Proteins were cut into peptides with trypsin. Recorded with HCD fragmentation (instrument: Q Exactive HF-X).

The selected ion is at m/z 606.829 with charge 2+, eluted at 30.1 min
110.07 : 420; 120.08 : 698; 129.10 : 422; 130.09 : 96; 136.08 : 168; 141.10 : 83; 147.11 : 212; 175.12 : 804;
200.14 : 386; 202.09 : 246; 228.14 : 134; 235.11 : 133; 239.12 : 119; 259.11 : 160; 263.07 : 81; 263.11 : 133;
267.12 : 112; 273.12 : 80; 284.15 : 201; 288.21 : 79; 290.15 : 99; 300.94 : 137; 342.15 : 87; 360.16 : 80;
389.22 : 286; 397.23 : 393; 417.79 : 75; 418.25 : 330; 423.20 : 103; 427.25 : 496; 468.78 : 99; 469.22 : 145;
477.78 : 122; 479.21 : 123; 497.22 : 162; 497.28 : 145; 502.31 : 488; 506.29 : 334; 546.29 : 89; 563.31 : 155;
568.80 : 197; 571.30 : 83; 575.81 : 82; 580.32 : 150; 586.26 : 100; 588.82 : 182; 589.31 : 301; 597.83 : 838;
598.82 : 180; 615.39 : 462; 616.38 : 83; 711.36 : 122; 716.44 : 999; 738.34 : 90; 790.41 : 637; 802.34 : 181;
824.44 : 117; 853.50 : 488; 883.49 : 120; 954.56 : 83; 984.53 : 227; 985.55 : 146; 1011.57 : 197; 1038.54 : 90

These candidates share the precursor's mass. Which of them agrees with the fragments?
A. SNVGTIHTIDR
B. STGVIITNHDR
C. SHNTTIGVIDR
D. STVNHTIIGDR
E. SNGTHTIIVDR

E: SNGTHTIIVDR. Totals of matched b and y ions: 7 for A, 4 for B, 5 for C, 4 for D and 18 for E.

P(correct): 0.99
Fragment assignments: 716.44 -> y6+ | 597.83 -> p-H2O++ | 175.12 -> y1+ | 427.25 -> y7++ | 502.31 -> y4+ | 853.50 -> y7+ | 615.39 -> y5+ | 110.07 -> Imm-H | 506.29 -> y9++ | 418.25 -> y7-H2O++ | 389.22 -> y3+ | 202.09 -> b2+ | 1011.57 -> y9+ | 497.22 -> b5+ | 259.11 -> b3+ | 563.31 -> y10++ | 497.28 -> y9-H2O++ | 479.21 -> b5-H2O+ | 711.36 -> b7+ | 477.78 -> y8++ | 239.12 -> int(TH) | 824.44 -> b8+ | 290.15 -> y2+ | 468.78 -> y8-H2O++ | 1038.54 -> b10+ | 342.15 -> b4-H2O+ | 954.56 -> y8+ | 273.12 -> y2-NH3+ | 360.16 -> b4+